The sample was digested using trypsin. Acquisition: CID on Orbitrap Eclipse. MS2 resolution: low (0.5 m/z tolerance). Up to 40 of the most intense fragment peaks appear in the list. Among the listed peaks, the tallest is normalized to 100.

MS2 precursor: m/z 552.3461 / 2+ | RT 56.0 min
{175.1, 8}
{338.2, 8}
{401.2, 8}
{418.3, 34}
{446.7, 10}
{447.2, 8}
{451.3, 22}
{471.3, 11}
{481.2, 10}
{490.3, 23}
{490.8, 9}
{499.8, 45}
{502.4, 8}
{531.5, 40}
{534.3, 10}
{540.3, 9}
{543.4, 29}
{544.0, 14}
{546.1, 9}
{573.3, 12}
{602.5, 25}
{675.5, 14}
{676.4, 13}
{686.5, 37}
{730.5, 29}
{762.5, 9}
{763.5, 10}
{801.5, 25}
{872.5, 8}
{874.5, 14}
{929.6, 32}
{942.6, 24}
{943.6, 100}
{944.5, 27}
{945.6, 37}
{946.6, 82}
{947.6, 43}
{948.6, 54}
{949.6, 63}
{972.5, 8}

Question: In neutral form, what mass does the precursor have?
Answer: The neutral mass is 1102.678 Da, from (m/z − 1.00728) × 2.

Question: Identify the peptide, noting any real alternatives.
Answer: (tmtpro)-LLAQAQR
How sure: secure, 99%

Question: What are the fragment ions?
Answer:
531.5 b2
686.5 y6
418.3 b1
929.6 b6
543.4 prec-H2O++
730.5 b4
801.5 b5
602.5 b3
573.3 y5
502.4 y4
175.1 y1

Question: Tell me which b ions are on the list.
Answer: b1, b2, b3, b4, b5 and b6.

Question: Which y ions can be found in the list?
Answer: y1, y4, y5 and y6.

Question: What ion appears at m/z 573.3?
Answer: Ion y5 is the peak at m/z 573.3: the last 5 residues (AQAQR), charge 1+.